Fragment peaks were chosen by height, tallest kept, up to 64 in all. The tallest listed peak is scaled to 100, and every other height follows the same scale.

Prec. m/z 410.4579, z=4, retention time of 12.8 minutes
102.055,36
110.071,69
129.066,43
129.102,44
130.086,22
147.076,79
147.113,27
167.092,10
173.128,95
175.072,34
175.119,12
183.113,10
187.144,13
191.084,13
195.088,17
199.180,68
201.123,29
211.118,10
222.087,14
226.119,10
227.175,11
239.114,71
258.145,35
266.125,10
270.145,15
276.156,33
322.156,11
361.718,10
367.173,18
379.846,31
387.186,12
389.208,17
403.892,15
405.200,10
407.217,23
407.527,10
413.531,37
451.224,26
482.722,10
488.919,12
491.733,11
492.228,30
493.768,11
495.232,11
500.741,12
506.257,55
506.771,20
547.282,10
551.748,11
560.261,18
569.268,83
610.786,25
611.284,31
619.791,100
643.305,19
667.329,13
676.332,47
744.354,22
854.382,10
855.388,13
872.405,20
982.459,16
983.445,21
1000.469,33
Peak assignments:
* 102.055 = Imm-E
* 110.071 = Imm-H
* 129.102 = y1-H2O
* 130.086 = y1-NH3
* 147.076 = a2
* 147.113 = y1
* 173.128 = internal SL-CO
* 175.072 = b2
* 183.113 = internal SL-H2O
* 199.180 = internal LI-CO
* 201.123 = internal SL
* 211.118 = internal TH-CO
* 227.175 = internal LI
* 239.114 = internal TH
* 258.145 = y2-H2O
* 266.125 = internal HQ
* 270.145 = b3-H2O
* 276.156 = y2
* 322.156 = y5++
* 367.173 = internal THQ
* 379.846 = y9+++
* 387.186 = y3-H2O
* 405.200 = y3
* 413.531 = y10+++
* 451.224 = y11+++
* 488.919 = y12+++
* 491.733 = y8-H2O++
* 492.228 = y8-NH3++
* 495.232 = internal THQQ
* 500.741 = y8++
* 560.261 = y9-H2O++
* 569.268 = y9++
* 610.786 = y10-H2O++
* 611.284 = y10-NH3++
* 619.791 = y10++
* 643.305 = y5
* 667.329 = y11-H2O++
* 676.332 = y11++
* 744.354 = y6
* 855.388 = y7-NH3
* 872.405 = y7
* 982.459 = y8-H2O
* 983.445 = y8-NH3
* 1000.469 = y8
Top candidate: SSLITHQQTHTEEK (confidence 99%)
PTMs: none | Precursor error: +1.0 ppm | Bonds covered: 11 of 13 | Order not fixed by the main ion series: H10-T11

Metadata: Conditions of this sample: run type: standard; material: synthetic tryptic peptide pool. Mass spectrometer Orbitrap Fusion ETD, fragmentation HCD. The peptides are synthetic standards.